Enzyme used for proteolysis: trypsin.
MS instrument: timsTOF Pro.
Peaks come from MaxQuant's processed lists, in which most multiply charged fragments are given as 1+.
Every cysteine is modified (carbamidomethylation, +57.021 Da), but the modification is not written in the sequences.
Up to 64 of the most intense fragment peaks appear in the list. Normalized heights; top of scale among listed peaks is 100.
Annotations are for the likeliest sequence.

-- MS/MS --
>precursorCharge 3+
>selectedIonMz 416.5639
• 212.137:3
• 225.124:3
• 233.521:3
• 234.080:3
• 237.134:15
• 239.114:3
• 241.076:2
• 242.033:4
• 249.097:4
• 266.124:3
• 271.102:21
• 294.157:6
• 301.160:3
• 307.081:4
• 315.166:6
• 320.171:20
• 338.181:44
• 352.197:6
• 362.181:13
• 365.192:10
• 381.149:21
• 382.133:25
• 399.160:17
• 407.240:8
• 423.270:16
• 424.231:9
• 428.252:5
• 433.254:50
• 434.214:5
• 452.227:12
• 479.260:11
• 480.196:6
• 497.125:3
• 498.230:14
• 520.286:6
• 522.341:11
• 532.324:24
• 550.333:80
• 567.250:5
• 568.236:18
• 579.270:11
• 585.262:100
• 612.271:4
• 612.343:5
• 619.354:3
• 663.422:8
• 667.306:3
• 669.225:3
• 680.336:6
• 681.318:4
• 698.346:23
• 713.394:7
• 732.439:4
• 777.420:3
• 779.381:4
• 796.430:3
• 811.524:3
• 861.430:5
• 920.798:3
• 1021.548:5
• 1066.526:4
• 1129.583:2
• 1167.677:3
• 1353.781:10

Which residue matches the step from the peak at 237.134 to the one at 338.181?
That is a gap of 101.047, so it matches threonine (T) (residue mass 101.048).

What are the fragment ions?
237.134 (b2); 239.114 (internal HT); 266.124 (internal QH); 271.102 (y2); 315.166 (internal SVQ); 320.171 (b3-H2O); 338.181 (b3); 352.197 (internal HTI); 365.192 (internal VQH); 381.149 (y3-H2O); 382.133 (y3-NH3); 399.160 (y3); 428.252 (internal ISVQ); 433.254 (b4-H2O); 452.227 (internal SVQH); 498.230 (y4); 522.341 (a5); 532.324 (b5-H2O); 550.333 (b5); 567.250 (y5-H2O); 568.236 (y5-NH3); 585.262 (y5); 663.422 (b6); 680.336 (y6-H2O); 681.318 (y6-NH3); 698.346 (y6); 732.439 (b7-H2O)

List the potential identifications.
- VHTIVISVQHD 0.99

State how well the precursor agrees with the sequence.
Error in ppm: +2.3 (calculated m/z 416.5629).

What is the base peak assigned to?
m/z 585.262 is y5: the last 5 residues (SVQHD), charge 1+.